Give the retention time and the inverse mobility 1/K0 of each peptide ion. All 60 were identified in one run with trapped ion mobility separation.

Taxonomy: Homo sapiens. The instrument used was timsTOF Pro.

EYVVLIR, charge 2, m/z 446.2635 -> 1/K0 0.809, RT 50.6 min
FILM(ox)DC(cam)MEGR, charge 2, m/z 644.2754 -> 1/K0 0.921, RT 52.8 min
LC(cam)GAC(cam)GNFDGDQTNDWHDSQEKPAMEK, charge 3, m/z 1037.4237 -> 1/K0 1.017, RT 41.3 min
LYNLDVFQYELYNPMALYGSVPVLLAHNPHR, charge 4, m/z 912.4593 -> 1/K0 1.048, RT 105.4 min
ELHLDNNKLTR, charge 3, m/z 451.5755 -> 1/K0 0.794, RT 27.9 min
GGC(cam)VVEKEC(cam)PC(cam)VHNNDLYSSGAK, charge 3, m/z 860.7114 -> 1/K0 1.001, RT 33.9 min
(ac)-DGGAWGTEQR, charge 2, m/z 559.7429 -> 1/K0 0.848, RT 25.3 min
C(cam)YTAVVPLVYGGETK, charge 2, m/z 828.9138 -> 1/K0 1.052, RT 65.1 min
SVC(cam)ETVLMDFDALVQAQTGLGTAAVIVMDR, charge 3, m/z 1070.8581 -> 1/K0 1.112, RT 113.3 min
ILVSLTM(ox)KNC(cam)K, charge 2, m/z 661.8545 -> 1/K0 0.958, RT 67.1 min
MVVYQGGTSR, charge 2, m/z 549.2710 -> 1/K0 0.842, RT 26.8 min
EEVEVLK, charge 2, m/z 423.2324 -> 1/K0 0.843, RT 31.1 min
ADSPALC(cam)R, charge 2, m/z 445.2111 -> 1/K0 0.781, RT 20.1 min
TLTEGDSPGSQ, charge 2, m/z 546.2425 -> 1/K0 0.834, RT 25.7 min
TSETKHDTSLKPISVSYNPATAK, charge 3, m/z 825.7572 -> 1/K0 0.958, RT 37.1 min
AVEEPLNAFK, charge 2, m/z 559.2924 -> 1/K0 0.883, RT 49.1 min
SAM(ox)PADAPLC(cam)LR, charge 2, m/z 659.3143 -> 1/K0 0.945, RT 44.1 min
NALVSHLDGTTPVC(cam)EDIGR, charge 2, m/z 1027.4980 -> 1/K0 1.194, RT 53.6 min
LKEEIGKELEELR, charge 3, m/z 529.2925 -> 1/K0 0.832, RT 47.8 min
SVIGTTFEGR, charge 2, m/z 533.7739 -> 1/K0 0.857, RT 41.3 min
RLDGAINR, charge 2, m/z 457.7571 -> 1/K0 0.797, RT 14.4 min
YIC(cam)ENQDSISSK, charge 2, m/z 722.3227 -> 1/K0 1.017, RT 28.2 min
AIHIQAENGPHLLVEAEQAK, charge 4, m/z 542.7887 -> 1/K0 0.823, RT 51.7 min
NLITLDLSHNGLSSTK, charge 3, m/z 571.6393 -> 1/K0 0.783, RT 61.7 min
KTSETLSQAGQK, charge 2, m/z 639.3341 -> 1/K0 0.933, RT 3.8 min
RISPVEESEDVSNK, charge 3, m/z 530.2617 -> 1/K0 0.832, RT 28.0 min
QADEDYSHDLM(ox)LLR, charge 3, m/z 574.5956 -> 1/K0 0.852, RT 55.6 min
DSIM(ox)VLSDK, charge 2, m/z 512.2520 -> 1/K0 0.845, RT 39.4 min
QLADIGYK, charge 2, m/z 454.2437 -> 1/K0 0.803, RT 36.2 min
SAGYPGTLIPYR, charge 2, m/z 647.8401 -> 1/K0 0.933, RT 56.8 min
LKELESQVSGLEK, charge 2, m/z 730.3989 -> 1/K0 0.999, RT 39.8 min
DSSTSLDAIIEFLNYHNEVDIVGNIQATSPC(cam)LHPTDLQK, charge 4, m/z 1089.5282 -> 1/K0 1.005, RT 105.0 min
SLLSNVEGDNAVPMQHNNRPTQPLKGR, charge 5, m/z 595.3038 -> 1/K0 0.897, RT 45.8 min
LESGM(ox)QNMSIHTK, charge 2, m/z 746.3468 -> 1/K0 1.012, RT 23.9 min
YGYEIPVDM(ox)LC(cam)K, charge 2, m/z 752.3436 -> 1/K0 1.010, RT 61.2 min
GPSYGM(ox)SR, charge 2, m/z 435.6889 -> 1/K0 0.788, RT 3.8 min
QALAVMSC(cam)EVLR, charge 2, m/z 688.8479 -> 1/K0 0.972, RT 59.7 min
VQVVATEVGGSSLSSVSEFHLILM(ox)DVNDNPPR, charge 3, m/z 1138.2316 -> 1/K0 1.100, RT 90.1 min
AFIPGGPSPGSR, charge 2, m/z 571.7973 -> 1/K0 0.877, RT 40.2 min
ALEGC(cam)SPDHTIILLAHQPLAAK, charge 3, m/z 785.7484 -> 1/K0 1.017, RT 63.4 min
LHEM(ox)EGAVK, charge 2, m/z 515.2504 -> 1/K0 0.853, RT 3.0 min
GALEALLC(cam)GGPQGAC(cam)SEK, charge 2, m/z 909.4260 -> 1/K0 1.107, RT 64.6 min
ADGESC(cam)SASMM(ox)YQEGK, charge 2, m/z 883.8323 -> 1/K0 1.027, RT 26.8 min
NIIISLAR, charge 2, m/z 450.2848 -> 1/K0 0.807, RT 75.3 min
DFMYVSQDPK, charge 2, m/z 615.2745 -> 1/K0 0.942, RT 47.4 min
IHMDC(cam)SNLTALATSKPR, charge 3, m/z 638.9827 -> 1/K0 0.930, RT 46.6 min
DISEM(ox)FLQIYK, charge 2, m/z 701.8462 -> 1/K0 1.002, RT 77.7 min
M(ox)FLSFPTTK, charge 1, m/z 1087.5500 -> 1/K0 1.071, RT 58.0 min
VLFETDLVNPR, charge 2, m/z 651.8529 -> 1/K0 0.977, RT 65.0 min
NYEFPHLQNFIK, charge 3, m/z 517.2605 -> 1/K0 0.880, RT 67.7 min
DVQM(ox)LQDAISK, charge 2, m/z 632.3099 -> 1/K0 0.918, RT 46.6 min
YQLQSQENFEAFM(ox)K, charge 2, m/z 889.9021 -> 1/K0 1.083, RT 54.9 min
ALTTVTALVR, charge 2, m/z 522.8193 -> 1/K0 0.895, RT 53.6 min
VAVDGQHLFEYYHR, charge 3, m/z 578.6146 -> 1/K0 0.843, RT 49.8 min
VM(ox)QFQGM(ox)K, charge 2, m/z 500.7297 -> 1/K0 0.817, RT 16.2 min
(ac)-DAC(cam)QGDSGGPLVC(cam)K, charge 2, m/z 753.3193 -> 1/K0 0.987, RT 33.4 min
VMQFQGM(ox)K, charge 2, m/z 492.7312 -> 1/K0 0.839, RT 24.9 min
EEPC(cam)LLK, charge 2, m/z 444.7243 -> 1/K0 0.805, RT 33.7 min
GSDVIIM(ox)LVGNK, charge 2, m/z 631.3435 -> 1/K0 0.952, RT 62.4 min
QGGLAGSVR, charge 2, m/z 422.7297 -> 1/K0 0.764, RT 18.8 min